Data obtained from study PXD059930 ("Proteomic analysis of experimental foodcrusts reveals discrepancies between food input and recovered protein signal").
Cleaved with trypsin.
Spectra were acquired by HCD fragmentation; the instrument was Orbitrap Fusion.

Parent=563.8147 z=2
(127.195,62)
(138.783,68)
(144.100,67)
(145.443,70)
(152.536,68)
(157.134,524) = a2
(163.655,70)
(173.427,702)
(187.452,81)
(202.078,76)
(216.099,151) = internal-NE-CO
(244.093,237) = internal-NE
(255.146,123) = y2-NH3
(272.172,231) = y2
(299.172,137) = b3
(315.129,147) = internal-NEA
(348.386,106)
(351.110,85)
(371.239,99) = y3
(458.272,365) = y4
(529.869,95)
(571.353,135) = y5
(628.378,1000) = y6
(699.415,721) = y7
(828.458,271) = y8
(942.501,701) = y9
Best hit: AINEAGISVPR - firm, 99%
PTMs: none | Chemical formula: C48H83N15O16 | Monoisotopic mass: 1125.6142 Da | Matched intensity: 76% | Cleavages seen: 8 of 10 | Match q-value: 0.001 | Stretches of unproven order: A1-I2, P10-R11